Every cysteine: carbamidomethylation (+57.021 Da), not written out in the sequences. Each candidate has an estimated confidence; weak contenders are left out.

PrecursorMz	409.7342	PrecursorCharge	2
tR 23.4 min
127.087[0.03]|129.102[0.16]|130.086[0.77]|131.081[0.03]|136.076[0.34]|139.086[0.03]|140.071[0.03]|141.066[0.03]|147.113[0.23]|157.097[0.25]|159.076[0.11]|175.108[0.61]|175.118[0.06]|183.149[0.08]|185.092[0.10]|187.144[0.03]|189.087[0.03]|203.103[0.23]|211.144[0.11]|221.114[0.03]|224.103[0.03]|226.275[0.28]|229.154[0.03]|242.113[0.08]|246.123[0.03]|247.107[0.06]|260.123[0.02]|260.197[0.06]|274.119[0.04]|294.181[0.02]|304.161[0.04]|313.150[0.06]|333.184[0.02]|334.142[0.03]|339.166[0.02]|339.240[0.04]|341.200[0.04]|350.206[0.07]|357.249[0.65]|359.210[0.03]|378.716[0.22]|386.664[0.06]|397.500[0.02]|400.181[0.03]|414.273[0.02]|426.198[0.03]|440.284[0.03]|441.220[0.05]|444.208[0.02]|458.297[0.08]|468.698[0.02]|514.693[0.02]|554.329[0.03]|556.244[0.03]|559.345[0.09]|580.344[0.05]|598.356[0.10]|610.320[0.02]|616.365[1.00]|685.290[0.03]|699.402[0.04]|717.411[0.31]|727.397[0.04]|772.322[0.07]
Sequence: TTGTTPLK (prob. 0.99)
Modifications: none; Precursor error: -0.8 ppm; Bond coverage: 7 of 7; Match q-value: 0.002
Assigned peaks: 129.102 y_1-H2O, 130.086 y_1-NH3, 131.081 int. TG-CO, 141.066 int. TG-H2O, 147.113 y_1, 159.076 int. TG, 175.108 a_2, 183.149 int. PL-CO, 185.092 b_2-H2O, 203.103 b_2, 211.144 int. PL, 242.113 b_3-H2O, 260.123 b_3, 260.197 y_2, 339.240 y_3-H2O, 350.206 y_7-H2O++, 357.249 y_3, 359.210 y_7++, 440.284 y_4-H2O, 444.208 b_5-H2O, 458.297 y_4, 559.345 y_5, 598.356 y_6-H2O, 616.365 y_6, 699.402 y_7-H2O, 717.411 y_7

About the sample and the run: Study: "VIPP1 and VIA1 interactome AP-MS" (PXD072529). Species in the dataset: Synechocystis sp. PCC 6803 and Chlamydomonas reinhardtii. The protease used was trypsin. For these spectra the fragmentation method was HCD.